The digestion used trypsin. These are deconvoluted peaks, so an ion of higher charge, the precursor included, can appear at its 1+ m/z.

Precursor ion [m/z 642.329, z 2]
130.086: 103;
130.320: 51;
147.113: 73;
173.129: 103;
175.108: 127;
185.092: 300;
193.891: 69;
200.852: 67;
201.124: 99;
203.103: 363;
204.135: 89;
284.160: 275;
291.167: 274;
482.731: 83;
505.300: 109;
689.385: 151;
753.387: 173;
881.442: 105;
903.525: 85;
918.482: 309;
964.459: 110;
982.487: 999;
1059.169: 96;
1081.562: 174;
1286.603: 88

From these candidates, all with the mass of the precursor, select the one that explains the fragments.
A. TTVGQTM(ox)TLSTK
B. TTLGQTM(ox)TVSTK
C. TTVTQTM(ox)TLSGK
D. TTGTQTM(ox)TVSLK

Result: C, TTVTQTM(ox)TLSGK. Per candidate, the matched b and y ions number 4 for A, 3 for B, 9 for C and 3 for D.

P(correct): 99%
Fragment ions:
130.086	y1-NH3+
147.113	y1+
173.129	internal-TV-CO
175.108	a2+
185.092	b2-H2O+
201.124	internal-TV
203.103	b2+
204.135	y2+
284.160	b3-H2O+
291.167	y3+
505.300	y5+
689.385	y7-CH4SO+
753.387	y7+
881.442	y8+
982.487	y9+
1081.562	y10+